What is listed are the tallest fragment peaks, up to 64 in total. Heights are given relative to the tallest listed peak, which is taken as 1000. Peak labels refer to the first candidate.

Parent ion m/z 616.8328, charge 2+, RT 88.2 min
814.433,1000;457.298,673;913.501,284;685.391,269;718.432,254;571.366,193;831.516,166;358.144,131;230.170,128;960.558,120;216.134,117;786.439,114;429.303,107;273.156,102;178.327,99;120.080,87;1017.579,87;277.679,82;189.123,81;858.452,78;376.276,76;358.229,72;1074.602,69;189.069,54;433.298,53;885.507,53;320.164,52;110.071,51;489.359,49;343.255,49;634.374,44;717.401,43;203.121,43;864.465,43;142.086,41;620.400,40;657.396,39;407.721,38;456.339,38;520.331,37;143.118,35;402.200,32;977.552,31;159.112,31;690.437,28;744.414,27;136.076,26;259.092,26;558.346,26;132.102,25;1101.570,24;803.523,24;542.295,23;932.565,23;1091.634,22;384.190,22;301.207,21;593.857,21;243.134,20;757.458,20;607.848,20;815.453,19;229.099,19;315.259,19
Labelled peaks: 132.102 (y1 +L), 189.123 (y2 +G), 320.164 (y3 +M), 301.207 (b1 +[+229.1629]-A), 358.229 (b2 +G), 457.298 (b3 +V), 685.391 (b5 +PM), 814.433 (b6 +E), 913.501 (b7 +V), 1101.570 (b9 +MG), 429.303 (a3), 657.396 (a5), 786.439 (a6), 885.507 (a7), 189.069 (internal-MG), 229.099 (internal-PM), 358.144 (internal-PME), 230.170 (tag ion)
Likeliest peptide: [+229.1629]-AGVPMEVMGL [very high, 99%]
PTMs: a TMT 6/10/11-plex tag on the N-terminus
Molecular formula: C51[13C]4H94N11[15N]O15S2
Matched intensity: 55%
Source protein: 26S proteasome non-ATPase regulatory subunit 14 (PSMD14, O00487)
Peptide ends: one end was not made by the enzyme
Order not shown by the fragments: P4-M5

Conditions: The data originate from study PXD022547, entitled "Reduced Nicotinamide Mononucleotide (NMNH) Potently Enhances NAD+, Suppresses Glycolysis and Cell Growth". The sample was prepared from Homo sapiens. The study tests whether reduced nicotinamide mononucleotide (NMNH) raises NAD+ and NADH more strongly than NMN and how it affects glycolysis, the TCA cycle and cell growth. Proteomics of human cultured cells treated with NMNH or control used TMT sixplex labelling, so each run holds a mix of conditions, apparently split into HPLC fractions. Experimental condition: material: cultured cells. Protease: trypsin. Run on Orbitrap Fusion Lumos, fragmented with HCD.